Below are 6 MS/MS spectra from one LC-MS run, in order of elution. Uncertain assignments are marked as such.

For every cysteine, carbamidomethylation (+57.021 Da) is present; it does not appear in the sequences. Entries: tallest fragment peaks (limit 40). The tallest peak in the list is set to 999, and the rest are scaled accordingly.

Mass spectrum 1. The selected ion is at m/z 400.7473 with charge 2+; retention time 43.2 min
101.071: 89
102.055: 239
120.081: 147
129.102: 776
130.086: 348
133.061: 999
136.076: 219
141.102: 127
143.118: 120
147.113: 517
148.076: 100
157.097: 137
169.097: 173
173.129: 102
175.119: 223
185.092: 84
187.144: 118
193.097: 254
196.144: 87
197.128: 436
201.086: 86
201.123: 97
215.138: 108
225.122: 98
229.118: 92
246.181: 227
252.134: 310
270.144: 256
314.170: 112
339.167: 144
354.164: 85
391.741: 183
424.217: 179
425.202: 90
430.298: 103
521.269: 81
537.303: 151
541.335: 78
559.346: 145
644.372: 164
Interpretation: QLEALVK
Confidence: highly likely, 85%
Modifications: none; Mass error: -0.4 ppm; Backbone bonds with an ion: 4 of 6; Species: Chlorella vulgaris
Identified fragments:
y1 +K 147.113
y2 +V 246.181
y4 +AL 430.298
y5 +E 559.346
y1-H2O 129.102
y1-NH3 130.086
y5-H2O 541.335
b2-NH3 225.122
b3-NH3 354.164
b4-H2O 424.217
b4-NH3 425.202
b5-H2O 537.303
a1 101.071
p-H2O 2+ 391.741
LEA internal 314.170
immonium E 102.055

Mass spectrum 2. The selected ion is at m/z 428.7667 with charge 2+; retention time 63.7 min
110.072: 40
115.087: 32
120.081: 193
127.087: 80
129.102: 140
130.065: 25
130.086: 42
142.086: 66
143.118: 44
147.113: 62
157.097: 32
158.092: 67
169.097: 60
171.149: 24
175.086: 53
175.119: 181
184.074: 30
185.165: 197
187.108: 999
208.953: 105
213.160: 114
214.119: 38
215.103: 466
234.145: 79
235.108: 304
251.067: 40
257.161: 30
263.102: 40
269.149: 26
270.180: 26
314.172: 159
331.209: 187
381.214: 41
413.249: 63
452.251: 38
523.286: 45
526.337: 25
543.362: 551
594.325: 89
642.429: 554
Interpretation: DVVIVGVR
Confidence: more likely than not, 70%
Identified fragments:
y1 +R 175.119
y3 +GV 331.209
y5 +IV 543.362
y6 +V 642.429
b2 +DV 215.103
b3 +V 314.172
y1-NH3 158.092
y2-NH3 257.161
y4-NH3 413.249
y5-NH3 526.337
a2 187.108
VG-CO internal 129.102
VG internal 157.097
VI-CO internal 185.165
VI internal 213.160
IVG internal 270.180
Further peaks fit a co-eluting peptide: DFAAAFSK (2+), giving y1 147.113, y2 234.145, b2 263.102, y3 381.214, y4 452.251, y5 523.286, y6 594.325

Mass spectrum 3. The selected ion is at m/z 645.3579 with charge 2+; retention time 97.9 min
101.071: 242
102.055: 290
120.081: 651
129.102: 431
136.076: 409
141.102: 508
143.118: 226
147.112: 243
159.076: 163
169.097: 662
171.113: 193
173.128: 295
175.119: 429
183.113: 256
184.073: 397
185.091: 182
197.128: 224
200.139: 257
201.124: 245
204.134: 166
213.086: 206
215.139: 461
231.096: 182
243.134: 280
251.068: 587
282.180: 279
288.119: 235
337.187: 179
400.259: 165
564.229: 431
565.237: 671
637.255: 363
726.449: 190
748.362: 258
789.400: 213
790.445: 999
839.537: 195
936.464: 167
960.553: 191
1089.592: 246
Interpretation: VTEGLPIEYLR
Confidence: more likely than not, 80%
Identified fragments:
y1 +R 175.119
y6 790.445
y8 +GL 960.553
y9 +E 1089.592
b2 +VT 201.124
b2-H2O 183.113
a2 173.128
TEG internal 288.119
immonium E 102.055
immonium Y 136.076

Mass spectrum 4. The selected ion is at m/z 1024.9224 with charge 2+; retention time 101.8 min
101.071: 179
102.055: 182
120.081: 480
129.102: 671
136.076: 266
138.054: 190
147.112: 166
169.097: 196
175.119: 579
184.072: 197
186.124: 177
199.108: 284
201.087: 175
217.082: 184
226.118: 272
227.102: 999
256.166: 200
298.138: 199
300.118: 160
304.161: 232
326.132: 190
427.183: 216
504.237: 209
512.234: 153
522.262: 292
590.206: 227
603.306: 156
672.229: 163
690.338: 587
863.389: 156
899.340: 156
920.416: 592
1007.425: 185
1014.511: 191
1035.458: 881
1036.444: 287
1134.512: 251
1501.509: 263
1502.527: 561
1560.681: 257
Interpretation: none found

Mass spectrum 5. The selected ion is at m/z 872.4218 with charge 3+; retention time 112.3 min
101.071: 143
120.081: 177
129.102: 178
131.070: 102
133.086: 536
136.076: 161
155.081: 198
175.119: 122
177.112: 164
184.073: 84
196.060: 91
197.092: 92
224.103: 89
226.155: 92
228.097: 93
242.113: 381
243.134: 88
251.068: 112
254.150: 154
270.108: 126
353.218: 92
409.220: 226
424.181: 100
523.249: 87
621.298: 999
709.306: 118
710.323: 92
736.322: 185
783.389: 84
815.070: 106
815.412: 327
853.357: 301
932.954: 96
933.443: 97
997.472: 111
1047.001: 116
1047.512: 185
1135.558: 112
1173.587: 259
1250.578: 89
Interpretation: unknown

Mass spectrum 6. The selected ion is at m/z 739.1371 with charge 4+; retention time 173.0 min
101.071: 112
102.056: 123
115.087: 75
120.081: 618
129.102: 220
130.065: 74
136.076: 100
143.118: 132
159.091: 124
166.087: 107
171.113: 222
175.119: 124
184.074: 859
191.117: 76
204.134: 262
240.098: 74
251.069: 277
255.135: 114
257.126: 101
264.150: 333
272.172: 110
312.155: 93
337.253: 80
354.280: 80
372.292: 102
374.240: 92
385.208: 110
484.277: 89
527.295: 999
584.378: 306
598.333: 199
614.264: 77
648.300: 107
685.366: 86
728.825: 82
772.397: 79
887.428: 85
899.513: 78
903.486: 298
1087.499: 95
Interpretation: VAVDVVM(+15.99)LATGLLQQQLAAEDSSAPGTPR
Confidence: highly likely, 90%
Modifications: oxidation on M7; Mass error: -1.1 ppm; Backbone bonds with an ion: 11 of 28; Species: Chlorella vulgaris
Identified fragments:
y1 +R 175.119
y2 +P 272.172
y5 +PGT 527.295
y5 2+ 264.150
y6 +A 598.333
y7 +S 685.366
y8 +S 772.397
y9 +D 887.428
y11 +AE 1087.499
b2 +VA 171.113
b4 +VD 385.208
b5 +V 484.277
a2 143.118
immonium Q 101.071
immonium E 102.056

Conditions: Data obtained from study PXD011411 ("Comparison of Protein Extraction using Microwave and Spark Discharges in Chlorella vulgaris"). The biological source of the sample is Chlorella vulgaris. Experimental condition: material: whole cells; treatment: spark discharge; extract: pellet; time: directly processed. Proteins were digested with trypsin. The measurements used Q Exactive as the mass spectrometer and HCD for fragmentation.